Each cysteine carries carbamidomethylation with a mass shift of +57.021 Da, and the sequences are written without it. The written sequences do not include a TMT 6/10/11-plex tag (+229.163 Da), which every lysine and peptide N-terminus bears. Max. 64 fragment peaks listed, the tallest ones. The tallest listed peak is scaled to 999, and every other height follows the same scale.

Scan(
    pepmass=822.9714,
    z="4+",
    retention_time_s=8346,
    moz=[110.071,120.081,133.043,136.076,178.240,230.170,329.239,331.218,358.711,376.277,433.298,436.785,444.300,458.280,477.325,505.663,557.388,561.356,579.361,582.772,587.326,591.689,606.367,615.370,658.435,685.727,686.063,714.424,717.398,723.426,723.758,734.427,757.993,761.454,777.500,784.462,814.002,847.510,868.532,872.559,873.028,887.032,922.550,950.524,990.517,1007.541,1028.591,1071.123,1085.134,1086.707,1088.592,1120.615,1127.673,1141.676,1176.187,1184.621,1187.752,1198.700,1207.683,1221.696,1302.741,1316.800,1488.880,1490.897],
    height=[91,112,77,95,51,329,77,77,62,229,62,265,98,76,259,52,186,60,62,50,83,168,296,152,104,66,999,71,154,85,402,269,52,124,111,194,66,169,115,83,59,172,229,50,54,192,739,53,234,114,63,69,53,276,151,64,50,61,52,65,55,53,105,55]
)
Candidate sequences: {"KGLDWVKEEAPDILCLQETK": "secure"}
Mods: only the fixed ones; Molecular formula: C137[13C]16H250N30[15N]4O42S; Theoretical neutral mass: 3287.8611 Da; Mass error: -1.4 ppm; Intensity explained: 68%; Protein match: DNA-(apurinic or apyrimidinic site) endonuclease (APEX1, A0ABI7XEN7); Position in protein: 193-212; Observed mass: 3287.856 Da; Order not shown by the fragments: K1-D4, W5-V6, P11-D12
Fragment ions: imm. C(cam) 133.043, intact tag 230.170, y4-H2O^2+ 358.711, y1 376.277, b4^2+ 436.785, y2 477.325, b7^3+ 505.663, b6^2+ 579.361, b9^3+ 591.689, y3 606.367, b10^3+ 615.370, b12^3+ 686.063, y4-NH3 717.398, b13^3+ 723.758, y4 734.427, b7^2+ 757.993, b14^3+ 761.454, b8-NH3^2+ 814.002, y5 847.510, b4 872.559, b9^2+ 887.032, b10^2+ 922.550, y6-NH3 990.517, y6 1007.541, b12^2+ 1028.591, b13^2+ 1085.134, b14^2+ 1141.676, b15^2+ 1221.696

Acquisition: Organism: Felis catus. The sample: material: kidney medulla. Digestion was done with trypsin. The instrument was Orbitrap Fusion Lumos.